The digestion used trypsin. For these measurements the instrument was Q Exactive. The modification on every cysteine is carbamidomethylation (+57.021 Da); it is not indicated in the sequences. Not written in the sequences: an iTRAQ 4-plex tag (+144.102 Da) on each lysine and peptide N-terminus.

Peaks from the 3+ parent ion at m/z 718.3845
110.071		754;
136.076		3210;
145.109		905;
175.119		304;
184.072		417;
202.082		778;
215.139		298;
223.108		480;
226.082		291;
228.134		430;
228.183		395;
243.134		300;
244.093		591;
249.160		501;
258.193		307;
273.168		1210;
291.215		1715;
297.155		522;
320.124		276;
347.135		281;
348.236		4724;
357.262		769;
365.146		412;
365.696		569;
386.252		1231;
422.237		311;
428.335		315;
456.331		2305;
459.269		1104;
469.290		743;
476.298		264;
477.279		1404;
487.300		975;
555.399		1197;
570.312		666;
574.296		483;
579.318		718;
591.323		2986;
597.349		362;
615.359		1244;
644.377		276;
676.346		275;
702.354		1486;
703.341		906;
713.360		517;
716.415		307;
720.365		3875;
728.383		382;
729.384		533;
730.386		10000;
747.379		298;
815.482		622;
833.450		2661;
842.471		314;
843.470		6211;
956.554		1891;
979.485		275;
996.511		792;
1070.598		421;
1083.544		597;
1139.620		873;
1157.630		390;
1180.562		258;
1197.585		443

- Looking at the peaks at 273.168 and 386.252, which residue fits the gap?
  The residue mass of leucine or isoleucine (L/I) is 113.084, which matches the gap of 113.084.

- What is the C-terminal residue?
  That is lysine (K).

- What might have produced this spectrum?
  #1 QLTQDLLNSYIENEGK: 99%

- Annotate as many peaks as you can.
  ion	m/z
Y immonium	136.076
whole tag	145.109
internal NS-H2O	184.072
internal NS	202.082
internal LT	215.139
internal LN	228.134
internal IE	243.134
internal QD	244.093
b(1)	273.168
y(1)	291.215
internal NSY-H2O	347.135
y(2)	348.236
internal NSY	365.146
b(2)	386.252
y(3)-H2O	459.269
b(3)-H2O	469.290
y(3)	477.279
b(3)	487.300
y(4)-NH3	574.296
y(4)	591.323
b(4)-H2O	597.349
b(4)	615.359
y(5)-H2O	702.354
y(5)-NH3	703.341
b(5)-NH3	713.360
y(5)	720.365
b(5)	730.386
y(6)	833.450
b(6)	843.470
b(7)	956.554
y(7)-NH3	979.485
y(7)	996.511
b(8)	1070.598
y(8)	1083.544
b(9)-H2O	1139.620
b(9)	1157.630
y(9)-NH3	1180.562
y(9)	1197.585

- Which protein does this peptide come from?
  Heat shock 70 kDa protein 4L (Hspa4l, P48722), residues 591 to 606.

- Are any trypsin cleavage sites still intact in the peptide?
  No site was missed.